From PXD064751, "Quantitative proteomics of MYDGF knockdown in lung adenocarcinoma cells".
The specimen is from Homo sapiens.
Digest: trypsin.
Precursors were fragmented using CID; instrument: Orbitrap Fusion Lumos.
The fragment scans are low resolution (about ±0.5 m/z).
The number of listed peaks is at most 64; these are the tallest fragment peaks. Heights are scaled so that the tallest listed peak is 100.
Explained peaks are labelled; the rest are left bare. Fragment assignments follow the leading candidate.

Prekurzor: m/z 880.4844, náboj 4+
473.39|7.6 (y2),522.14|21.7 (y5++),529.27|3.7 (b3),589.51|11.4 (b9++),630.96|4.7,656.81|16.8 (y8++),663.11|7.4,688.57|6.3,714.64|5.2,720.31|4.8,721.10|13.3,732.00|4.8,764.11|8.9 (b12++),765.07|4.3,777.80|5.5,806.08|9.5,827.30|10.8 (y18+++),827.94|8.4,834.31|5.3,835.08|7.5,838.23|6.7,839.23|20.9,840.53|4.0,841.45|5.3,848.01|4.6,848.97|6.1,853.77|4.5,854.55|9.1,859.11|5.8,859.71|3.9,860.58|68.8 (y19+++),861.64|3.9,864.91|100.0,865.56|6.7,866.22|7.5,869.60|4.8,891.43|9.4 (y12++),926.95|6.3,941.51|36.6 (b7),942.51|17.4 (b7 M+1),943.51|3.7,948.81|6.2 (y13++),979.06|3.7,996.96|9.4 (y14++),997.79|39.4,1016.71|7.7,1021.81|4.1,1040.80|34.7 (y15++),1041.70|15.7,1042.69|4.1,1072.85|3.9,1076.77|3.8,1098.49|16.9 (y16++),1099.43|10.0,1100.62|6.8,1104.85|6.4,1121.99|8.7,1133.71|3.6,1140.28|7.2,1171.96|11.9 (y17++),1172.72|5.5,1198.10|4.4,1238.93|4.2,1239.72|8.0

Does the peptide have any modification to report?
Yes, the peptide bears a TMT 6/10/11-plex tag on the N-terminus, oxidation on M10, a TMT 6/10/11-plex tag on K23 and a TMT 6/10/11-plex tag on K26.

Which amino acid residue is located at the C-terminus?
Lysine (K).

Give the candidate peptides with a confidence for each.
[TMT6plex]-VEAPSLDVHM[Oxidation]DSPDINIEGPDVK[TMT6plex]IPK[TMT6plex], 0.99

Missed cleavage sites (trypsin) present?
1, on the C-terminal side of K23.

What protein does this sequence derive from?
Neuroblast differentiation-associated protein AHNAK (AHNAK, Q09666), residues 4949 to 4974.

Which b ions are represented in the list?
b3, b7, b9 and b12.